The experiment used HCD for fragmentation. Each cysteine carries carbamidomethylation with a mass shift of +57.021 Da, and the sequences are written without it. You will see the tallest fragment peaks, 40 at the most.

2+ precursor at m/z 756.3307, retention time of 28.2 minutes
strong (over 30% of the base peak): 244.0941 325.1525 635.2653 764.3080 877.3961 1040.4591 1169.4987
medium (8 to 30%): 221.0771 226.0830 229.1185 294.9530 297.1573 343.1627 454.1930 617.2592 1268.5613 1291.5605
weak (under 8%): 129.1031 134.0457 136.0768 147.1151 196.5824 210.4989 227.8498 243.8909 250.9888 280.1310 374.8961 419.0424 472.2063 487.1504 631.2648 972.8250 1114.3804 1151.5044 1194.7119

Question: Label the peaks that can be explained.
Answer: 134.0457: y1; 136.0768: imm Y; 221.0771: y2; 226.0830: b2-H2O; 229.1185: int VE; 244.0941: b2; 325.1525: b3-H2O; 343.1627: b3; 454.1930: b4-H2O; 472.2063: b4; 617.2592: b5-H2O; 635.2653: b5; 764.3080: y6; 877.3961: b7; 1040.4591: y8; 1151.5044: y9-H2O; 1169.4987: y9; 1268.5613: y10

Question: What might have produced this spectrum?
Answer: ENVEYIEREESD (prob. 99%)

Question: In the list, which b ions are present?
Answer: b2, b3, b4, b5 and b7.

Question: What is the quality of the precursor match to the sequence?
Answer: The expected m/z is 756.3284, making the error +3.0 ppm.

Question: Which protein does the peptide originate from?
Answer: Zinc finger Ran-binding domain-containing protein 2 (ZRANB2, O95218), residues 110 to 121.